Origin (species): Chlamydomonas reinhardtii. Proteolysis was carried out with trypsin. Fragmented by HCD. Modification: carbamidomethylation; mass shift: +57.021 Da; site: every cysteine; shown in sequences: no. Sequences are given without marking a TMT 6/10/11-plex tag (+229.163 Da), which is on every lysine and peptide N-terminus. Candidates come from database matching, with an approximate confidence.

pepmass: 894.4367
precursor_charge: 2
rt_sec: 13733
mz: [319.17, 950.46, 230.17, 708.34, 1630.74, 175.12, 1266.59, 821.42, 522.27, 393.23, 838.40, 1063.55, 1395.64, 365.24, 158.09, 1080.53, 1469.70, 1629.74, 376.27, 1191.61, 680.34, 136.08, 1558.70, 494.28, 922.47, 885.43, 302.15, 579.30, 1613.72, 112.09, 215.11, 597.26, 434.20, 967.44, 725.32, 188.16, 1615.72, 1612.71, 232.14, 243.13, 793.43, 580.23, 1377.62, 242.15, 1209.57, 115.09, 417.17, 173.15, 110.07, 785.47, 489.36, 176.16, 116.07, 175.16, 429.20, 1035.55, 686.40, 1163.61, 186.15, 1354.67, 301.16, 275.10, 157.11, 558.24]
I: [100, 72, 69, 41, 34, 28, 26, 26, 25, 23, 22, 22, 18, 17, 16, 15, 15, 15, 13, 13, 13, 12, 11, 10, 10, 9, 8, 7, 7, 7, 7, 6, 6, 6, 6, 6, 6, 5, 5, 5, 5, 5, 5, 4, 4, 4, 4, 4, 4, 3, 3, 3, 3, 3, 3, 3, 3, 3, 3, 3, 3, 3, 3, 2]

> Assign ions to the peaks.
y1 175.12, y2 232.14, y3 319.17, y4 434.20, y5 597.26, y6 725.32, y7 838.40, y8 967.44, y9 1080.53, y10 1209.57, y11 1266.59, y12 1395.64, b1 393.23, b2 522.27, b3 579.30, b4 708.34, b5 821.42, b6 950.46, b7 1063.55, b8 1191.61, b9 1354.67, b10 1469.70, y1-H2O 157.11, y1-NH3 158.09, y2-NH3 215.11, y3-H2O 301.16, y3-NH3 302.15, y4-NH3 417.17, y5-NH3 580.23, y12-H2O 1377.62, a1 365.24, a2 494.28, a4 680.34, a5 793.43, a6 922.47, a7 1035.55, a8 1163.61, prec-H2O++ 885.43, internal-IQ 242.15, internal-EL 243.13, internal-EGEL 429.20, imm(R-NH3) 112.09, imm(Y) 136.08, whole tag 230.17

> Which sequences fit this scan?
YEGELEIQYDSGR
Reliability: 0.99
Competing matches: none

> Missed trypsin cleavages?
Zero missed sites.

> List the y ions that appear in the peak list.
y1, y2, y3, y4, y5, y6, y7, y8, y9, y10, y11 and y12.